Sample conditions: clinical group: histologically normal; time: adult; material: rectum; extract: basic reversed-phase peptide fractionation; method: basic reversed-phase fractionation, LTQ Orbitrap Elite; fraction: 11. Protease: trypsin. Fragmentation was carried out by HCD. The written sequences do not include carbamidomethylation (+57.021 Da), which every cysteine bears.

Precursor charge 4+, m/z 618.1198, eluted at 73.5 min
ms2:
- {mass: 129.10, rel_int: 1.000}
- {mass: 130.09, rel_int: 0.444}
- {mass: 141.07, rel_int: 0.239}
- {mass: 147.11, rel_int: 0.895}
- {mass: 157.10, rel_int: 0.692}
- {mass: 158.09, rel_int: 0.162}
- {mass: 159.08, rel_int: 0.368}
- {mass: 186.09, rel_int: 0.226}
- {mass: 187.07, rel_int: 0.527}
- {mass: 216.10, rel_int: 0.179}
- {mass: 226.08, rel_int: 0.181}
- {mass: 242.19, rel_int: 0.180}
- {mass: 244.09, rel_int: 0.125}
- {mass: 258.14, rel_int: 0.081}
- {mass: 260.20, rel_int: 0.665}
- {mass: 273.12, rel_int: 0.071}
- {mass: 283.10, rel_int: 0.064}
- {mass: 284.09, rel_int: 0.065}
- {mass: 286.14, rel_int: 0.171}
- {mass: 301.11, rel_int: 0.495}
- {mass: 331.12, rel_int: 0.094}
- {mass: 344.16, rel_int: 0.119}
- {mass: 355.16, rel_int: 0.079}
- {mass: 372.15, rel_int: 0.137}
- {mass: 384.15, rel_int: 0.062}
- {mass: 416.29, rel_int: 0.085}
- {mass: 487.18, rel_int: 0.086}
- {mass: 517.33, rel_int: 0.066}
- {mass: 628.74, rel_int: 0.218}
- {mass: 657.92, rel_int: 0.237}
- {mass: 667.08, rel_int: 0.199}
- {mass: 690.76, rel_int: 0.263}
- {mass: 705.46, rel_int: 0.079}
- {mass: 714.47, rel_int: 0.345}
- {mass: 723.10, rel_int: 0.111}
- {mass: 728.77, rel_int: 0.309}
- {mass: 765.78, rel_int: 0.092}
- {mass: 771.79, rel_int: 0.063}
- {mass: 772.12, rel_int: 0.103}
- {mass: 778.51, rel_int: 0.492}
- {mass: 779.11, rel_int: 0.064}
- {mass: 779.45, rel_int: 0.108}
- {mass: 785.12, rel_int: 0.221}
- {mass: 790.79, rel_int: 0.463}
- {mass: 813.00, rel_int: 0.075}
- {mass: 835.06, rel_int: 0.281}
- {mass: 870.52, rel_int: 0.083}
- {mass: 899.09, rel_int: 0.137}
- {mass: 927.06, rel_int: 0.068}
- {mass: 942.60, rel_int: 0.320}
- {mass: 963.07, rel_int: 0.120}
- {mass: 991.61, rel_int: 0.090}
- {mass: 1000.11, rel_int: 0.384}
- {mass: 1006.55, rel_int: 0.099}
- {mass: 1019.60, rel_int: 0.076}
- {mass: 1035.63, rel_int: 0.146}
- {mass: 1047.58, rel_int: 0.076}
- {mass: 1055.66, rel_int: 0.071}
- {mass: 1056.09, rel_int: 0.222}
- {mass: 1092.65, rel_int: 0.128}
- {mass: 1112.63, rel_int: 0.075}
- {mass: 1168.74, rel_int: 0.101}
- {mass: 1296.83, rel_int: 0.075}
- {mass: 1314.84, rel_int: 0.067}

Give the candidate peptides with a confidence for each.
{"VGENADSQIKLSIKRLVTTGVLK": "90%"}

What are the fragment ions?
129.10 = a2 | 147.11 = y1 | 157.10 = b2 | 260.20 = y2 | 187.07 = int. GE | 301.11 = int. GEN | 778.51 = y14++ | 790.79 = y22+++ | 130.09 = y1-NH3 | 1000.11 = y18++ | 159.08 = int. TG | 714.47 = y13++ | 942.60 = y17++ | 728.77 = y20+++ | 835.06 = y15++ | 690.76 = y19+++ | 141.07 = int. TG-H2O | 657.92 = y12++ | 186.09 = int. NA | 1056.09 = b20++ | 628.74 = y17+++ | 667.08 = y18+++ | 226.08 = int. EN-H2O | 242.19 = y2-H2O | 216.10 = int. SQ | 286.14 = b3 | 158.09 = int. NA-CO | 1035.63 = y19++ | 372.15 = int. GENA | 899.09 = y16++ | 1092.65 = y20++ | 244.09 = int. EN | 772.12 = y21+++ M+1 | 331.12 = int. DSQ | 991.61 = y18-NH3++ | 416.29 = y4 | 258.14 = a3 | 705.46 = y13-H2O++ | 1047.58 = b20-NH3++ | 1296.83 = y12-H2O | 1314.84 = y12 | 517.33 = y5 | 283.10 = int. GEN-H2O | 771.79 = y21+++